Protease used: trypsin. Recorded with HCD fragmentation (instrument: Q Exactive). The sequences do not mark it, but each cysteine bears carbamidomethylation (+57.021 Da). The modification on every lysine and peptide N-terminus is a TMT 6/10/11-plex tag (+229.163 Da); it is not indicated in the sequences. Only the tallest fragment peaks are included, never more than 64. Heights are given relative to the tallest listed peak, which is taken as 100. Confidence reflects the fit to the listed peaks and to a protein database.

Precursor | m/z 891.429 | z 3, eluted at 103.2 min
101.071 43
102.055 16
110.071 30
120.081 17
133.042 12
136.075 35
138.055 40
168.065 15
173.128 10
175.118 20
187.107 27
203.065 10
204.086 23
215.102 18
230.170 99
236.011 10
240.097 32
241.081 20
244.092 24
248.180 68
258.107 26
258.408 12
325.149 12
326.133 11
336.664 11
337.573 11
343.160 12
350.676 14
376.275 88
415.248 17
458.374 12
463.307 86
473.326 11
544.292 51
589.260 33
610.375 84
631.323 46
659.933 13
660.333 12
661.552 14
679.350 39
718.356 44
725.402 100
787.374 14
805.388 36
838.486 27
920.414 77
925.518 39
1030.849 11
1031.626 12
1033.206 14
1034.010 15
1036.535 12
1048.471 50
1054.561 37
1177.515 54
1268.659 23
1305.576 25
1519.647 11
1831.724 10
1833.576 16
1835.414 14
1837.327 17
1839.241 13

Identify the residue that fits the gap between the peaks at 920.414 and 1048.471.
The residue matching the gap of 128.057 is glutamine (Q), residue mass 128.059.

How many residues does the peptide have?
A total of 20 residues.

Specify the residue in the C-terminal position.
Lysine [K].

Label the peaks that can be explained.
| m/z | ion |
|---|---|
| 376.275 | y1 |
| 463.307 | y2 |
| 610.375 | y3 |
| 725.402 | y4 |
| 838.486 | y5 |
| 925.518 | y6 |
| 1054.561 | y7 |
| 1268.659 | y9 |
| 415.248 | b2 |
| 544.292 | b3 |
| 631.323 | b4 |
| 718.356 | b5 |
| 805.388 | b6 |
| 920.414 | b7 |
| 1048.471 | b8 |
| 1177.515 | b9 |
| 1305.576 | b10 |
| 787.374 | b6-H2O |
| 187.107 | internal VD-CO |
| 203.065 | internal SD |
| 215.102 | internal VD |
| 240.097 | internal QE-H2O |
| 244.092 | internal DQ |
| 258.107 | internal QE |
| 343.160 | internal QVD |
| 101.071 | Q immonium |
| 102.055 | E immonium |
| 120.081 | F immonium |
| 230.170 | cleaved tag |

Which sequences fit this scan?
  GQESSSDQEQVDVESIDFSK | probable

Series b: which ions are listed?
b2, b3, b4, b5, b6, b7, b8, b9 and b10.

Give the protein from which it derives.
Chromosome alignment-maintaining phosphoprotein 1 (Champ1, Q8K327), residues 638 to 657.